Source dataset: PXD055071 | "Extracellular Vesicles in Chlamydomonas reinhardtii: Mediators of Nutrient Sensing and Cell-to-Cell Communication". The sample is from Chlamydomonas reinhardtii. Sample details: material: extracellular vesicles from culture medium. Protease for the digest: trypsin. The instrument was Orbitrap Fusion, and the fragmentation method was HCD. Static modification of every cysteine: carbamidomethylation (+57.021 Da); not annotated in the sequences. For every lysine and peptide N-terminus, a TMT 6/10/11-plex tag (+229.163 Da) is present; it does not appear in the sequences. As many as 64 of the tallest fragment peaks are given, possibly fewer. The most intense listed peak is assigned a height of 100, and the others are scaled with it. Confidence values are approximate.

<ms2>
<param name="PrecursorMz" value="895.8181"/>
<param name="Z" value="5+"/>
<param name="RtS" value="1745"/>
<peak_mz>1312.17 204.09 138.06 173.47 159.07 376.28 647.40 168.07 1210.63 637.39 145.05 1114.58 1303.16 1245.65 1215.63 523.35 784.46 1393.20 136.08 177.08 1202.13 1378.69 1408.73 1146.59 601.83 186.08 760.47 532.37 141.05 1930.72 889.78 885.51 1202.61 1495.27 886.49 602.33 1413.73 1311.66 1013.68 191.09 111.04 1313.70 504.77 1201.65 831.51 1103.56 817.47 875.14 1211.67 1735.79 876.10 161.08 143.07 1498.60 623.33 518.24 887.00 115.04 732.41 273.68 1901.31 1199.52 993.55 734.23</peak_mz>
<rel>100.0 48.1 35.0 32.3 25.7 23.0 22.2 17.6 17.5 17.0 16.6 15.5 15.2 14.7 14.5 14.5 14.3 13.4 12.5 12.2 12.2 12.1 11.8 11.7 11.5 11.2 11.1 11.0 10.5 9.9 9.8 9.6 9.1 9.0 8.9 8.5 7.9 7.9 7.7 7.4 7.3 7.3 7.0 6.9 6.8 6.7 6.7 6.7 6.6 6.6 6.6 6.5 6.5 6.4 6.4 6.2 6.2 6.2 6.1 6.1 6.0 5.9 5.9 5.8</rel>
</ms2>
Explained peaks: 376.28 y1+ +K, 523.35 y2+ +F, 637.39 y3+ +N, 784.46 y4+ +F, 885.51 y5+ +T, 1114.58 y8+ +GGD, 1215.63 y9+ +T, 1378.69 y10+ +Y, 138.06 HexNAc fragment oxonium, 168.07 HexNAc-2H2O oxonium, 186.08 HexNAc-H2O oxonium, 204.09 HexNAc oxonium, 1210.63 Y0++, 1312.17 Y1++, 1413.73 Y2++, 136.08 Imm-Y
Plausible peptides: {"LLGNNSDVYTGGDTFNFK plus an N-glycan near 2054 Da; its composition is open, taking the precursor as the M+1 isotope peak": "very likely, 90%"}